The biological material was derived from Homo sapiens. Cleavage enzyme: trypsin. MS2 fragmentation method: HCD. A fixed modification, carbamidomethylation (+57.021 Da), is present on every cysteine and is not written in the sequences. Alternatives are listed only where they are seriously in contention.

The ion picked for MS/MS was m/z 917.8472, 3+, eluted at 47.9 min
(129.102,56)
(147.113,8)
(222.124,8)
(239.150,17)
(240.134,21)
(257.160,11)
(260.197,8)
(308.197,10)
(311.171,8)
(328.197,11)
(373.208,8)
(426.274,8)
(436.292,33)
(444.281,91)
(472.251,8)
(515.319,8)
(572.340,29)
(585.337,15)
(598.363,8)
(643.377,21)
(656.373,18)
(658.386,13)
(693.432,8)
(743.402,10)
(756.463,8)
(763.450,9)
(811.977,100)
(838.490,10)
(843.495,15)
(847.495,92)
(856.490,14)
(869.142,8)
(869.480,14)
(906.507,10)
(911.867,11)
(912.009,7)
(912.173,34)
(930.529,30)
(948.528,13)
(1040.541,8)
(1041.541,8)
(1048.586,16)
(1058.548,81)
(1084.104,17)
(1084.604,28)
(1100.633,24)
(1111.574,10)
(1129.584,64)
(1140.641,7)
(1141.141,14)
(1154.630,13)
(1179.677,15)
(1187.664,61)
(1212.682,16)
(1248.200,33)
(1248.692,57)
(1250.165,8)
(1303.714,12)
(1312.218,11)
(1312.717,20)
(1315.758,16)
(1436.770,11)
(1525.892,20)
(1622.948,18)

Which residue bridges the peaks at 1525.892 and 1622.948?
Delta = 97.056; match: proline (P) (residue mass 97.053).

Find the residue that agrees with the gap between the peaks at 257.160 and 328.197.
Measured gap 71.037 versus residue mass 71.037: a match to alanine (A).

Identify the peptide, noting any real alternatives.
KQAGSLASLSDAPPLKSGLSSLAGAPSLK 0.99

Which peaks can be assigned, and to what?
129.102 → y1-H2O
147.113 → y1
239.150 → b2-H2O
240.134 → b2-NH3
257.160 → b2
260.197 → y2
308.197 → internal-PPL
311.171 → b3-NH3
328.197 → b3
426.274 → y4-H2O
436.292 → internal-PPLK
444.281 → y4
472.251 → b5
515.319 → y5
572.340 → y6
585.337 → b6
643.377 → y7
656.373 → b7
658.386 → y14^2+
743.402 → b8
756.463 → y8
763.450 → y16^2+
811.977 → y17^2+
843.495 → y9
847.495 → y18^2+
856.490 → b9
912.173 → precursor-NH3^3+
930.529 → y10
948.528 → y20^2+
1040.541 → b11-H2O
1041.541 → b11-H2O M+1
1048.586 → y22^2+
1058.548 → b11
1084.104 → y23^2+
1084.604 → y23^2+ M+1
1100.633 → y12
1111.574 → b12-H2O
1129.584 → b12
1140.641 → y24^2+
1141.141 → y24^2+ M+1
1154.630 → b25^2+
1187.664 → y13
1212.682 → y26^2+
1248.200 → y27^2+
1248.692 → y27^2+ M+1
1303.714 → y28-NH3^2+
1312.218 → y28^2+
1312.717 → y28^2+ M+1
1315.758 → y14
1436.770 → b15
1525.892 → y16
1622.948 → y17

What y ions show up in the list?
y1, y2, y4, y5, y6, y7, y8, y9, y10, y12, y13, y14, y16, y17, y18, y20, y22, y23, y24, y26, y27 and y28.

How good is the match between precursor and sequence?
Error in ppm: +0.7 (calculated m/z 917.8465).